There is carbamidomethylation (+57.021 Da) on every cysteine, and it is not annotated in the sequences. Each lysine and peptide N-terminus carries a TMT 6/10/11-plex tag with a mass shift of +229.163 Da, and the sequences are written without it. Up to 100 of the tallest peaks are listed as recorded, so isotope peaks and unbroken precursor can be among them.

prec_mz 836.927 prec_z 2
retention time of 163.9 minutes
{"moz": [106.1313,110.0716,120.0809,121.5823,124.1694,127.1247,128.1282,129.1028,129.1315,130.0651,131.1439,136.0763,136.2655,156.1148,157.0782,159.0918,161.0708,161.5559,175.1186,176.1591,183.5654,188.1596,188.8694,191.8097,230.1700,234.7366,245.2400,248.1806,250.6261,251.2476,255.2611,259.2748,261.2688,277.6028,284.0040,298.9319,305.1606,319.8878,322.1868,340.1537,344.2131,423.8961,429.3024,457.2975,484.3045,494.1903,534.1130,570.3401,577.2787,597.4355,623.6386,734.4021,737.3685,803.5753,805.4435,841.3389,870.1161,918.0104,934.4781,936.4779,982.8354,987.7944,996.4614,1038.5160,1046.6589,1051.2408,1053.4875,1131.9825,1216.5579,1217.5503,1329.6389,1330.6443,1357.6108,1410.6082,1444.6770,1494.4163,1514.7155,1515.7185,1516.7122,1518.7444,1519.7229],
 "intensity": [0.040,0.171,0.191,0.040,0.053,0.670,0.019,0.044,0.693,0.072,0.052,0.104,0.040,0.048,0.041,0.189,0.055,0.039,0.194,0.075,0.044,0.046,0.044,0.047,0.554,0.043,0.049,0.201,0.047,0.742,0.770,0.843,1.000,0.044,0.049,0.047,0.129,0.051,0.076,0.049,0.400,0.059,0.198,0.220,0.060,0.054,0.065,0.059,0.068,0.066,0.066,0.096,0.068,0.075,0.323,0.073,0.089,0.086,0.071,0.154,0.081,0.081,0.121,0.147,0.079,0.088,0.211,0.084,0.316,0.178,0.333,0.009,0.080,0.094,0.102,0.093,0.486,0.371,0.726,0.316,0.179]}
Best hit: NIYGGAMTQWFR, probability 99%
Molecular formula: C74[13C]4H114N19[15N]O19S; Calculated mass: 1671.8394 Da; Matched intensity: 37%; Protein: Collagen, type II, alpha (MGAL_10B034337, A0A8B6FD83); Protein positions: 1181-1192; Taxon: Mytilus galloprovincialis; Measured neutral mass: 1671.839 Da
Identified fragments:
- 129.1315: reporter
- 127.1247: reporter
- 230.1700: intact tag
- 344.2131: b1
- 1329.6389: y11
- 805.4435: b6
- 1216.5579: y10
- 457.2975: b2
- 1053.4875: y9
- 429.3024: a2
- 175.1186: y1
- 120.0809: imm. F
- 159.0918: imm. W
- 936.4779: b7
- 305.1606: y2-NH3
- 996.4614: y8
- 136.0763: imm. Y
- 734.4021: b5
- 322.1868: y2
- 737.3685: y5
- 131.1439: reporter
- 128.1282: reporter
- 1330.6443: y11 isotope

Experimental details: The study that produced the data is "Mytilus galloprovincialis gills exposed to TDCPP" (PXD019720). In terms of species, the sample is from Mytilus galloprovincialis. The sample: run type: fraction series; material: gills; mixed conditions: control, solvent control (acetone) and TDCPP 10 µg/L at 7 and 28 days; extract: high pH reversed-phase peptide fraction; fraction: fraction 8. Protease for the digest: trypsin. Mass spectrometer used: LTQ Orbitrap Elite.